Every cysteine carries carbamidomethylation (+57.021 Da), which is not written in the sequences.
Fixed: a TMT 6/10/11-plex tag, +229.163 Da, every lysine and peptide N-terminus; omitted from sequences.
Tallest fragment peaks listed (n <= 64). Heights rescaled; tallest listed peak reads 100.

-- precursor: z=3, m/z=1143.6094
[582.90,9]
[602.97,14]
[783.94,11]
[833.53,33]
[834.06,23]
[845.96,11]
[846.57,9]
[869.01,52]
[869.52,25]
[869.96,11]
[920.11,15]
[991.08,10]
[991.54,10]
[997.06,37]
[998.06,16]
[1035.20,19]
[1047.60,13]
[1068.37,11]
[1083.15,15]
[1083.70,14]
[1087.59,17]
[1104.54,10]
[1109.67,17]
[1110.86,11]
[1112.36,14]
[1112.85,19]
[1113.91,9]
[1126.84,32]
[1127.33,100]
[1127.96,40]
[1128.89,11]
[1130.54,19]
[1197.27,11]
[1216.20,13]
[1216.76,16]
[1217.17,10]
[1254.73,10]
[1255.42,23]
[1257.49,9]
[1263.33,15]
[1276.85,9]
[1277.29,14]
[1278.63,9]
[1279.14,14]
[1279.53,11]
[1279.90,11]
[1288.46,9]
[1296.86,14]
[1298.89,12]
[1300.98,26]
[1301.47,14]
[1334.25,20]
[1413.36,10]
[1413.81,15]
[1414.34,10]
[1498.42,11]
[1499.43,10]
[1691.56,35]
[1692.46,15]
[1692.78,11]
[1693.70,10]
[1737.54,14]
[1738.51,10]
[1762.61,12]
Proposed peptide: ESHPGLFPPTFGAVAPFLADLDTTDGLGK [fairly confident, 90%]
Modifications: only the fixed ones; Bond coverage: 11 of 28; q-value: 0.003; Taxon: Homo sapiens; Observed mass: 3427.806 Da; Residues whose order the peaks leave open: E1-H3, P4-F7, P8-V14, P16-F17, D20-L21, T23-D25, G26-L27, G28-K29
Identified fragments:
- 582.90: b3
- 602.97: y4
- 833.53: b14++
- 846.57: y14++
- 869.01: b15++
- 920.11: y7
- 991.08: b17++
- 997.06: b7
- 998.06: b7 iso1
- 1035.20: y8
- 1047.60: b18++
- 1083.15: b19++
- 1197.27: b21++
- 1216.76: y22++
- 1254.73: b22++
- 1263.33: y10
- 1334.25: y11
- 1413.81: b25++
- 1498.42: b27++
- 1691.56: y14
- 1692.46: y14 iso1
- 1737.54: b15
- 1738.51: b15 iso1
- 1762.61: y15

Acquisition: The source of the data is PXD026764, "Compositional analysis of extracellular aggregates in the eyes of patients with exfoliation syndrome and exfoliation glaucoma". The sample under study is from Homo sapiens. Sample details: material: lens capsule; fraction: 29% acetonitrile elution step. The peptides come from proteins digested with trypsin. Measured on Orbitrap Fusion (CID). Fragment tolerance: 0.5 m/z.